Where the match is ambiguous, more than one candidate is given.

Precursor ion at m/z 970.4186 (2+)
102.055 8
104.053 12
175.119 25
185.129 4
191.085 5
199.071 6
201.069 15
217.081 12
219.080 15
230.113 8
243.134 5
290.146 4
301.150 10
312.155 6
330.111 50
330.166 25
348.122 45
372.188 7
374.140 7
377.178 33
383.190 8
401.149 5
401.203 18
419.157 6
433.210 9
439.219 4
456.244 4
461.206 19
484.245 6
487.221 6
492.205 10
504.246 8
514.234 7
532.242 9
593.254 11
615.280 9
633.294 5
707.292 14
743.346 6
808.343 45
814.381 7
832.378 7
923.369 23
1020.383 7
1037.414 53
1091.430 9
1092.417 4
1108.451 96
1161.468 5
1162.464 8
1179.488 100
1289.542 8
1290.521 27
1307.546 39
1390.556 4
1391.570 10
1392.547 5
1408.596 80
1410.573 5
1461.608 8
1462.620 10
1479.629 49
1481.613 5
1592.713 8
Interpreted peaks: y1 +R at 175.12; y2 +D at 290.15; y3 +S at 377.18; y4 +D at 492.21; y5 +T at 593.25; y6 +N at 707.29; y7 +T at 808.34; y8 +D at 923.37; y9 +N at 1037.41; y10 +A at 1108.45; y11 +A at 1179.49; y12 +Q at 1307.55; y13 +T at 1408.60; y14 +A at 1479.63; y15 +L at 1592.71; b2 +MS at 219.08; b3 +E at 348.12; b4 +L at 461.21; b5 +A at 532.24; b6 +T at 633.29; y9-NH3 at 1020.38; y10-NH3 at 1091.43; y11-H2O at 1161.47; y11-NH3 at 1162.46; y12-H2O at 1289.54; y12-NH3 at 1290.52; y13-NH3 at 1391.57; y14-H2O at 1461.61; b2-H2O at 201.07; b3-H2O at 330.11; b5-H2O at 514.23; b6-H2O at 615.28; b7-H2O at 743.35; b8-H2O at 814.38; a2 at 191.09; a4 at 433.21; a5 at 504.25; internal LA at 185.13; internal SE-H2O at 199.07; internal SE at 217.08; internal TQ at 230.11; internal EL at 243.13; internal ATQ at 301.15; internal SEL-H2O at 312.16; internal SEL at 330.17; internal ATQA at 372.19; internal SELA at 401.20; Imm-E at 102.06; Imm-M at 104.05; y14-H2O iso1 at 1462.62
Leading candidate: MSELATQAANDTNTDSDR
Estimated confidence: 99%
Next best: none
Monoisotopic mass: 1938.8225 Da
Error: +0.1 ppm
Explained intensity: 93%
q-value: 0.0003
Neutral mass: 1938.823 Da
Residues the ladder does not order: M1-S2

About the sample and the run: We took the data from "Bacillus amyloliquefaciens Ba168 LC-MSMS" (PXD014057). The biological material was derived from Bacillus amyloliquefaciens. Shotgun proteomic profiling of the secreted proteins of the biocontrol strain Bacillus amyloliquefaciens Ba168 to identify antimicrobial proteins active against apple blue mold (Penicillium expansum). A single culture supernatant protein sample was analysed; no comparative groups. Culture supernatant proteins precipitated with ammonium sulfate, FASP digestion with trypsin, C18 desalting; nanoLC-MS/MS on C18 (60 min gradient) with Q Exactive, positive mode, data-dependent top10 HCD. The sample: strain: Ba168 (CGMCC 6462); material: culture supernatant proteins; medium: inorganic nitrogen medium (glucose, ammonium sulfate); time: 72 h; extract: ammonium sulfate precipitate, tryptic digest. Protein cleavage by trypsin. Instrument of acquisition: Q Exactive.